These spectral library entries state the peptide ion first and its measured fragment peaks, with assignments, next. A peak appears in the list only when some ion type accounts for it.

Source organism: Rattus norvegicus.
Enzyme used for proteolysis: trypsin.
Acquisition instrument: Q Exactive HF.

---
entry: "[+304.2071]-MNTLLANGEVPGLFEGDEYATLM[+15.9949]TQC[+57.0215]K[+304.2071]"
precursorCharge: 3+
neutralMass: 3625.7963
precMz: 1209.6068
mass: [120.081,155.082,268.166,301.114,305.215,415.234,436.254,451.320,544.277,550.298,611.350,633.335,651.346,722.383,736.439,739.410,746.420,764.430,840.457,849.519,877.513,923.494,948.551,987.492,1036.579,1062.594,1100.578,1119.615,1137.627,1201.625,1220.665,1231.633,1248.659,1272.661,1319.733,1330.704,1347.727,1371.726,1435.726,1501.794,1672.817,1736.813,2263.073]
int: [5,13,18,6,5,7,10,23,13,6,40,4,28,6,11,23,9,81,45,4,95,31,60,33,17,27,20,45,21,29,13,15,91,18,11,20,100,7,8,5,5,5,4]
assignment: ["imm. F","internal PG","internal PGL","internal NGE","whole tag","internal PGLF","b1","y1","internal PGLFE","b2","y2","b3-H2O","b3","y3-NH3","a4","y3","b4-H2O","b4","y4","a5","b5","y5-CH4SO","b6","y5","y6-CH4SO","b7","y6","b8","y7-CH4SO","y7","a9","b9-NH3","b9","y8","a10","b10-NH3","b10","y9-CH4SO","y9","b12","y12-CH4SO","y12","y17-NH3"]
How sure: secure, 99%

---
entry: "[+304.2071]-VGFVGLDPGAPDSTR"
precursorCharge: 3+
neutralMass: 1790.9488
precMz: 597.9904
mass: [120.081,143.118,155.081,157.097,171.113,175.119,185.092,213.087,226.119,229.118,270.109,286.140,300.119,305.214,341.145,363.199,376.288,385.208,404.283,438.198,461.304,478.225,558.251,575.278,580.378,608.373,646.315,679.446,703.337,707.441,764.462,782.380,783.364,800.389,849.551,877.546,915.417,992.573,1085.524]
int: [8,10,12,1,7,5,2,4,8,3,4,5,1,3,2,16,3,2,10,1,17,4,5,39,14,52,9,5,30,21,44,1,3,100,2,4,6,14,2]
assignment: ["imm. F","internal GL-CO","internal PG","internal VG","internal GL","y1","internal DP-CO","internal DP","internal PGA","internal LD","internal DPG","internal GLD","internal PDS","whole tag","internal DPGA","y3","a1","internal VGLD","b1","internal PGAPD","b2","y4","y5-NH3","y5","a3","b3","y6","a4","y7","b4","b5","y8-H2O","y8-NH3","y8","a6","b6","y9","b7","y11"]
How sure: secure, 99%

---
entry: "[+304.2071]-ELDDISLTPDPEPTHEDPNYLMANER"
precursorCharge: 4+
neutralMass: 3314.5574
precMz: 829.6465
mass: [110.071,136.076,173.128,175.119,183.113,185.092,199.108,201.123,213.087,215.139,227.102,302.171,382.136,406.262,418.204,434.257,439.182,465.209,489.239,547.341,562.262,580.236,620.282,662.368,691.305,733.366,777.395,862.483,890.479,896.430,959.500,977.511,1010.472,1072.585,1090.596,1107.525,1173.632,1191.643,1222.552,1351.595,1488.654,1589.702,1668.737,1686.753,1797.785,1815.795,1894.833,1912.849,2027.876,2106.910,2124.928,2225.976]
int: [11,4,6,7,3,7,7,7,13,4,10,6,4,4,3,11,5,4,5,9,3,14,17,20,3,12,100,4,24,7,64,37,4,6,5,87,4,14,20,16,24,7,9,67,7,4,9,78,7,3,27,8]
assignment: ["imm. H","imm. Y","internal IS-CO","y1","internal IS-H2O","internal PD-CO","internal TP","internal IS","internal PD","internal LT","internal PE","internal SLT","internal HED","a1","y3","b1","internal PDPE","internal EPTH","y4","b2","internal PEPTH","internal PTHED","y5","b3","internal PEPTHE","y6","b4","a5","b5","y7","b6-H2O","b6","y8","b7-H2O","b7","y9","b8-H2O","b8","y10","y11","y12","y13","y14-H2O","y14","y15-H2O","y15","y16-H2O","y16","y17","y18-H2O","y18","y19"]
How sure: secure, 99%

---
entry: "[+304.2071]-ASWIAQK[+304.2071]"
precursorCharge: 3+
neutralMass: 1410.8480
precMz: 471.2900
mass: [159.092,200.103,226.163,305.214,348.257,376.251,435.288,445.273,451.320,463.283,561.369,562.351,579.378,621.368,631.352,633.390,649.363,650.416,734.452,762.447,833.483]
int: [24,5,3,28,5,25,3,11,67,63,7,32,27,50,26,12,100,41,5,18,4]
assignment: ["imm. W","internal AQ","y1^2","whole tag","a1","b1","a2","b2-H2O","y1","b2","y2-H2O","y2-NH3","y2","a3","b3-H2O","y3-NH3","b3","y3","a4","b4","b5"]
How sure: secure, 99%